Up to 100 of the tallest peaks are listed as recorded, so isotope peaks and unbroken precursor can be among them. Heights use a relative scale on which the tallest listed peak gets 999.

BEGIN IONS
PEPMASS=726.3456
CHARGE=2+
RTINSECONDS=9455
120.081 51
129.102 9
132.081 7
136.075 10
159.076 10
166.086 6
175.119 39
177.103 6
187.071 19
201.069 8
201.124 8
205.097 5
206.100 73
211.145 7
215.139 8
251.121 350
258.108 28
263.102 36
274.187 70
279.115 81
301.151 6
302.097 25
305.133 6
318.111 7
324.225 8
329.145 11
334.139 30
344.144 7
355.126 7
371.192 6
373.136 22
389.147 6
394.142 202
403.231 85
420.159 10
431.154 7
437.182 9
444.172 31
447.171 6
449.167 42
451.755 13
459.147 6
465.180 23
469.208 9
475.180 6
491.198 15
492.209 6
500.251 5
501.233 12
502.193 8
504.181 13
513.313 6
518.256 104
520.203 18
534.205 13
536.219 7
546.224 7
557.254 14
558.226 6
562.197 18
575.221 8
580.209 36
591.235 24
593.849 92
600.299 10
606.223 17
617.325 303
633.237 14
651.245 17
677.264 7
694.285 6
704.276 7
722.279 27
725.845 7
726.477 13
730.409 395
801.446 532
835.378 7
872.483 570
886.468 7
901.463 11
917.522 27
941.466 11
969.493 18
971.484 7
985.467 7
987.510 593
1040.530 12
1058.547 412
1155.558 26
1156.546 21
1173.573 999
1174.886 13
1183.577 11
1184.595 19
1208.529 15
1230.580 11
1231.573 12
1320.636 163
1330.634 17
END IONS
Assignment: MFDADAAIVDEVR - confident, 99%
Theoretical neutral mass: 1450.6762 Da; Matched intensity: 88%; Bond coverage: 12 of 12; Observed mass: 1450.677 Da; Stretches of unproven order: none
Fragment matches:
1173.573 → y11
987.510 → y9
872.483 → y8
801.446 → y7
1058.547 → y10
730.409 → y6
251.121 → a2
617.325 → y5
394.142 → b3
1320.636 → y12
518.256 → y4
403.231 → y3
279.115 → b2
274.187 → y2
120.081 → imm F
449.167 → int. FDAD
175.119 → y1
580.209 → b5
263.102 → int. FD
334.139 → int. FDA
258.108 → int. ADA
722.279 → b7
1155.558 → y11-18
302.097 → int. DAD
465.180 → b4
373.136 → int. DADA
1156.546 → y11-17
187.071 → int. DA
562.197 → b5-18
969.493 → y9-18
651.245 → b6
633.237 → b6-18
1040.530 → y10-18
501.233 → y4-17
329.145 → int. ADAA
159.076 → int. DA-28
600.299 → y5-17
437.182 → a4
344.144 → int. VDE
704.276 → b7-18
447.171 → b4-18
694.285 → a7
371.192 → int. DAAI
500.251 → y4-18

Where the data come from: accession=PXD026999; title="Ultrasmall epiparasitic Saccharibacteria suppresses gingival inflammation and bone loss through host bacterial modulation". Sample source (organism): Schaalia odontolytica. The study asks how association with the ultrasmall epibiont Saccharibacteria (TM7) changes its host bacterium Schaalia odontolytica XH001 and its ability to induce periodontal inflammation. Cell wall proteomes of XH001 cultures with and without the TM7 epibiont (5 biological replicates each) were compared by nanoLC-MS/MS. The sample: material: cell wall; medium: brain heart infusion (BHI) broth; time: 24 h growth; extract: mutanolysin-released cell wall proteins. Peptides were produced with trypsin as the protease. These spectra were measured on Orbitrap Fusion.